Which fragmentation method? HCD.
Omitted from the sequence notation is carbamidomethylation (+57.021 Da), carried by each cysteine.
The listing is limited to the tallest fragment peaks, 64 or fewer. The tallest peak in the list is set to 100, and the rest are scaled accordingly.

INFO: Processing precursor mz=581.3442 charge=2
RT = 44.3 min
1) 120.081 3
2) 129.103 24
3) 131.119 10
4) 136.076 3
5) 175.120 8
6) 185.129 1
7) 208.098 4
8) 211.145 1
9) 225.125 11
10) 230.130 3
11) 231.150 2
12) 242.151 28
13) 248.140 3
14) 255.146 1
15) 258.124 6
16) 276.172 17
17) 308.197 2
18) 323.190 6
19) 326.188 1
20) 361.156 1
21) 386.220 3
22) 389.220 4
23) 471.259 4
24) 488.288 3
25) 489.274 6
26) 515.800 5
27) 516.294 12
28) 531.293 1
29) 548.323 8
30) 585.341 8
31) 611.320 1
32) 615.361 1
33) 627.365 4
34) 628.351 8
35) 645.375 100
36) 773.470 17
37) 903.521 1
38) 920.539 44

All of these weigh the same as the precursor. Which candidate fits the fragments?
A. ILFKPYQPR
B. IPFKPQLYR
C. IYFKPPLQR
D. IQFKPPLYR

Pick D, IQFKPPLYR.

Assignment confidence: near certain, 99%
Identified fragments: imm. F at 120.08, imm. Y at 136.08, y1 at 175.12, internal PL at 211.15, b2-NH3 at 225.13, b2 at 242.15, internal FK at 276.17, internal PPL at 308.20, y5(2+) at 323.19, b3 at 389.22, internal PPLY at 471.26, y8-NH3(2+) at 516.29, y4-NH3 at 531.29, y4 at 548.32, y5-NH3 at 628.35, y5 at 645.38, y6 at 773.47, y7-NH3 at 903.52, y7 at 920.54